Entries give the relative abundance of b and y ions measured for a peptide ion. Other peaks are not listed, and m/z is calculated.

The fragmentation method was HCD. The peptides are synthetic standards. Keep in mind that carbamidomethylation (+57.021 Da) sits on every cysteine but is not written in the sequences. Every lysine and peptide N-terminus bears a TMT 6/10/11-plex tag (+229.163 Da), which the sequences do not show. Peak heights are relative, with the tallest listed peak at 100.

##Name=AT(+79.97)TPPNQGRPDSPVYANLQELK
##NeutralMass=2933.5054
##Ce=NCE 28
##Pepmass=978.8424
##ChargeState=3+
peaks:
301.207=22% = b1
376.276=41% = y1
482.221=36% = b2
489.360=23% = y2
583.269=17% = b3
616.803=15% = b9++
618.402=17% = y3
702.408=4% = y10++
722.843=90% = b11++
746.461=19% = y4
766.359=6% = b12++
851.964=4% = y13++
859.545=7% = y5
864.419=7% = b14++
930.015=31% = y14++
958.526=9% = y15++
981.470=6% = b16++
1022.555=4% = y16++
1038.491=4% = b17++
1044.625=9% = y7
1095.033=4% = b18++
1128.103=6% = y18++
1159.062=5% = b19++
1176.629=100% = y19++
1207.688=7% = y8
1223.584=4% = b20++
1227.153=91% = y20++
1403.810=10% = y10
1490.842=42% = y11
1702.921=6% = y13
$$$$

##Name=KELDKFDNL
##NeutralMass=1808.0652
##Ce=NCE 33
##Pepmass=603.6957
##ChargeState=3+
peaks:
294.218=13% = b1++
358.739=43% = b2++
415.281=17% = b3++
472.794=100% = b4++
651.423=9% = b5++
782.471=9% = b7++
865.498=26% = y5
980.525=4% = y6
1093.609=4% = y7
$$$$

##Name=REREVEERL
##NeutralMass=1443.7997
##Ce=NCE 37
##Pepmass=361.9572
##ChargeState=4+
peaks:
132.102=10% = y1
193.639=18% = b1++
224.477=23% = b3+++
258.161=100% = b2++
267.491=28% = b4+++
288.203=29% = y2
300.514=8% = b5+++
336.211=11% = b3++
343.528=28% = b6+++
386.271=5% = b1
386.542=19% = b7+++
400.732=10% = b4++
417.246=61% = y3
465.754=8% = y7++
514.788=13% = b6++
515.314=13% = b2
530.275=9% = y8++
546.288=42% = y4
579.309=18% = b7++
645.357=16% = y5
774.399=6% = y6
$$$$

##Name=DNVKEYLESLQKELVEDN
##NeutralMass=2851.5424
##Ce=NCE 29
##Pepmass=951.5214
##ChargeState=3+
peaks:
133.061=14% = y1
248.088=14% = y2
345.197=28% = b1
377.130=14% = y3
458.287=17% = b4++
459.240=7% = b2
476.199=10% = y4
522.808=55% = b5++
558.308=7% = b3
604.340=55% = b6++
660.882=72% = b7++
718.325=3% = y6
725.403=100% = b8++
768.919=62% = b9++
825.461=45% = b10++
889.490=41% = b11++
1044.609=3% = b5
1068.119=21% = b12++
1075.583=21% = y7
1132.641=24% = b13++
1148.128=3% = y15++
1189.183=31% = b14++
1197.662=7% = y16++
1203.642=14% = y8
1207.672=3% = b6
1238.717=21% = b15++
1254.683=14% = y17++
1303.238=7% = b16++
1316.726=7% = y9
1403.758=14% = y10
1449.799=3% = b8
1532.801=7% = y11
$$$$

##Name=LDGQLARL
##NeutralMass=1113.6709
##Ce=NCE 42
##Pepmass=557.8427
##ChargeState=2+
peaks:
132.102=6% = y1
288.203=5% = y2
343.254=19% = b1
359.240=7% = y3
458.281=48% = b2
472.324=5% = y4
515.303=17% = b3
600.383=2% = y5
643.361=100% = b4
657.404=81% = y6
756.445=34% = b5
772.431=20% = y7
827.482=18% = b6
$$$$

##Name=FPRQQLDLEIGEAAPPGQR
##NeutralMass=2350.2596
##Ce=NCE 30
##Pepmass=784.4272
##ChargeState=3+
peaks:
175.119=13% = y1
277.656=12% = y5++
303.178=1% = y2
315.700=5% = b3++
377.239=11% = b1
379.729=3% = b4++
443.758=3% = b5++
457.252=7% = y4
498.267=1% = y10++
500.301=4% = b6++
554.305=53% = y5
557.814=100% = b7++
614.356=12% = b8++
625.342=20% = y6
630.393=1% = b3
678.877=66% = b9++
696.379=26% = y7
735.419=37% = b10++
763.930=16% = b11++
825.421=10% = y8
828.451=43% = b12++
863.970=39% = b13++
882.443=51% = y9
886.510=2% = b5
899.488=49% = b14++
948.015=1% = b15++
988.021=15% = y18++
995.527=21% = y10
996.541=9% = b16++
1089.081=5% = b18++
1114.621=4% = b7
1124.569=7% = y11
1227.705=2% = b8
1237.654=30% = y12
1352.680=3% = y13
1356.747=8% = b9
1469.831=2% = b10
1797.970=2% = b14
$$$$